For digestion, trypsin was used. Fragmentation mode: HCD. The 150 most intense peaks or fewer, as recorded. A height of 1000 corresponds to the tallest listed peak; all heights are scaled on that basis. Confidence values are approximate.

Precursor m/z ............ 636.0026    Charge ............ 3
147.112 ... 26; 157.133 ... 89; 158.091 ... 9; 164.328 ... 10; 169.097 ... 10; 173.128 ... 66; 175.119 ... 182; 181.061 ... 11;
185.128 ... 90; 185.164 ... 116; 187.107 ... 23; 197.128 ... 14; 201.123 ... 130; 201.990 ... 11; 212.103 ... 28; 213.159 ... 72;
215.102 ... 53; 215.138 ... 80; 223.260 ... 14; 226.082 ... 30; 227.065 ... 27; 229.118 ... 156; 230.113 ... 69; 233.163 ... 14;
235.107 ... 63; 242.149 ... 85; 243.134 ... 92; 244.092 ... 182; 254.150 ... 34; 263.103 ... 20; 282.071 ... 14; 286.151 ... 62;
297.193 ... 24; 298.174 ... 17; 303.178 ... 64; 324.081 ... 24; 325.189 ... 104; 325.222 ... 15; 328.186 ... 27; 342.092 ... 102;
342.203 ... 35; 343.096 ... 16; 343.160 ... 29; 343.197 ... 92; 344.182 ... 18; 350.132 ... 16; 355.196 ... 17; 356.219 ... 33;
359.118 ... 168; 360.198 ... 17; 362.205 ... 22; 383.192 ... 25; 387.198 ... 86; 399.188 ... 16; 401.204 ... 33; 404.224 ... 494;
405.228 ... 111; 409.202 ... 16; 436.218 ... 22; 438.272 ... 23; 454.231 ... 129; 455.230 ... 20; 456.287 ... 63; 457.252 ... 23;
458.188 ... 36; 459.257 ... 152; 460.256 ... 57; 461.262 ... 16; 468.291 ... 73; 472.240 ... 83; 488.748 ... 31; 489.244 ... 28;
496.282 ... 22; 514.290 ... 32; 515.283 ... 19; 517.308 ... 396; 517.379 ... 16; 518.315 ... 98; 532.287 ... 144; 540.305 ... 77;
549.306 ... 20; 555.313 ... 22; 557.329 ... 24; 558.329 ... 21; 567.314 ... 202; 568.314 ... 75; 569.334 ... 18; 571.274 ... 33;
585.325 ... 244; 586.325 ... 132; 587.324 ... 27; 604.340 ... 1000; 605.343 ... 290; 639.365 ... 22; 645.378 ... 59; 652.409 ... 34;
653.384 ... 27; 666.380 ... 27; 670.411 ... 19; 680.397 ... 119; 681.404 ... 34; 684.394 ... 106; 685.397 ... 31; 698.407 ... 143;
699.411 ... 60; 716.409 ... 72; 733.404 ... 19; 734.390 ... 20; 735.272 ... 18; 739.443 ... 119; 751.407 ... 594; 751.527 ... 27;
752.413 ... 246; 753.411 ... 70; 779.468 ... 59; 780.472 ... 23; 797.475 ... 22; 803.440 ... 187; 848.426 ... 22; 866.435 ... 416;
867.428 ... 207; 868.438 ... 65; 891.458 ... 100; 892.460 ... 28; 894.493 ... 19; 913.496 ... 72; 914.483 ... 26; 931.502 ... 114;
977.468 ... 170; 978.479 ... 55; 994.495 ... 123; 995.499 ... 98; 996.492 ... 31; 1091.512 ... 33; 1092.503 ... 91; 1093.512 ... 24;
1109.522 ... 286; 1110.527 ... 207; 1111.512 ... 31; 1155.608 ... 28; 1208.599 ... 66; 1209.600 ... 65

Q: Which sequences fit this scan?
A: IAGTLELVDQDFSITQR
How sure: firm

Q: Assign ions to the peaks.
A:
157.133,a(2)
158.091,y(1)-NH3
173.128,internal SI-CO
175.119,y(1)
185.128,b(2)
185.164,internal LV-CO
187.107,internal VD-CO
197.128,internal TL-H2O
201.123,internal SI
212.103,internal TQ-H2O
213.159,internal LV
215.102,internal VD
215.138,internal TL
230.113,internal TQ
235.107,internal FS
242.149,b(3)
243.134,internal LE
244.092,internal DQ
263.103,internal DF
286.151,y(2)-NH3
303.178,y(2)
325.189,b(4)-H2O
328.186,internal LVD
342.203,internal ELV
343.160,internal VDQ
343.197,b(4)
344.182,internal TLE
350.132,internal DFS
356.219,internal LEL
359.118,internal DQD
387.198,y(3)-NH3
401.204,internal GTLE
404.224,y(3)
405.228,y(3) iso1
438.272,b(5)-H2O
458.188,internal VDQD
488.748,y(8)-H2O++
517.308,y(4)
518.315,y(4) iso1
557.329,a(6)
567.314,b(6)-H2O
568.314,b(6)-H2O iso1
585.325,b(6)
586.325,b(6) iso1
587.324,b(6) iso2
604.340,y(5)
605.343,y(5) iso1
670.411,a(7)
680.397,b(7)-H2O
681.404,b(7)-H2O iso1
698.407,b(7)
699.411,b(7) iso1
733.404,y(6)-H2O
734.390,y(6)-NH3
751.407,y(6)
752.413,y(6) iso1
753.411,y(6) iso2
779.468,b(8)-H2O
780.472,b(8)-H2O iso1
797.475,b(8)
848.426,y(7)-H2O
866.435,y(7)
894.493,b(9)-H2O
977.468,y(8)-NH3
978.479,y(8)-NH3 iso1
994.495,y(8)
995.499,y(8) iso1
1091.512,y(9)-H2O
1092.503,y(9)-NH3
1093.512,y(9)-NH3 iso1
1109.522,y(9)
1110.527,y(9) iso1
1208.599,y(10)
1209.600,y(10) iso1

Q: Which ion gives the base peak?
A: The peak at m/z 604.340 is the ion y(5), which here means the last 5 residues (SITQR), charge 1+.

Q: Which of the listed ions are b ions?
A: b2, b3, b4, b6, b7 and b8.